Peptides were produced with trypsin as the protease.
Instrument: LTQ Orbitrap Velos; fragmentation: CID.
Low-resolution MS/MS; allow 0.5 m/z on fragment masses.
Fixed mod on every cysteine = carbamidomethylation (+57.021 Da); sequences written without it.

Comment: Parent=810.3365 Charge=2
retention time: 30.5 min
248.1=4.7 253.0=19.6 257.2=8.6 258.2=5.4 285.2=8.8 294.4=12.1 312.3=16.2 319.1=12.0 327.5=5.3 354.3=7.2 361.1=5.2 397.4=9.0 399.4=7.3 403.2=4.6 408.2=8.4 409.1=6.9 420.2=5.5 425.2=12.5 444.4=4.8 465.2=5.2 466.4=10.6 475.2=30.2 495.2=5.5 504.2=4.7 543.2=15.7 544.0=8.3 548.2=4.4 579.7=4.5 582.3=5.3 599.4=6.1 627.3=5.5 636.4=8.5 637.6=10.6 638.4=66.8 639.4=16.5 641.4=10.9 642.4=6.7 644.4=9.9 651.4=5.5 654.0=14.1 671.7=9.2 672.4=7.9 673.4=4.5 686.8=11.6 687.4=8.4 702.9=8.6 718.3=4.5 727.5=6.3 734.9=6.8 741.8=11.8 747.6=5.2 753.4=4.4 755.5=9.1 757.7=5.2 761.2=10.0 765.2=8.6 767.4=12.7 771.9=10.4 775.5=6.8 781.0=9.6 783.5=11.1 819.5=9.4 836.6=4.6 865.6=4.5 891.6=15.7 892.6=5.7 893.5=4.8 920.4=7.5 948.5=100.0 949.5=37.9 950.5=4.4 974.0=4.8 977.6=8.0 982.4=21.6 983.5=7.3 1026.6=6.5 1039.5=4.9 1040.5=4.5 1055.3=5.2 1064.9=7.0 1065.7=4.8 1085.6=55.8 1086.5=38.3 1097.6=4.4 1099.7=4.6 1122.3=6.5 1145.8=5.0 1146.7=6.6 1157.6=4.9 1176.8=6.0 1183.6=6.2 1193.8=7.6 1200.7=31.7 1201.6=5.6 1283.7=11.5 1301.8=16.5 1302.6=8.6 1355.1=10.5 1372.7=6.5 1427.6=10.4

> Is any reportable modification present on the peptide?
Modifications to report: none.

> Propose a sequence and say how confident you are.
{"SCATDHFYYYHR": "99%"}

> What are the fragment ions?
b2 = 248.1; y2-H2O = 294.4; y2 = 312.3; b3 = 319.1; b4 = 420.2; y3 = 475.2; y4 = 638.4; y4 iso1 = 639.4; y9++ = 651.4; b6 = 672.4; b6 iso1 = 673.4; y10++ = 686.8; y5-H2O = 783.5; b7 = 819.5; y6 = 948.5; y6 iso1 = 949.5; b8 = 982.4; b8 iso1 = 983.5; y7 = 1085.6; y7 iso1 = 1086.5; y8-NH3 = 1183.6; y8 = 1200.7; y8 iso1 = 1201.6; y9-H2O = 1283.7; y9 = 1301.8; y9 iso1 = 1302.6; y10 = 1372.7; b11-H2O = 1427.6

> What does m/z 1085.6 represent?
Ion y7 is the peak at m/z 1085.6: the last 7 residues (HFYYYHR), charge 1+.

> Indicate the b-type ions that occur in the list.
b2, b3, b4, b6, b7 and b8.

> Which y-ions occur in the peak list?
y2, y3, y4, y6, y7, y8, y9 and y10.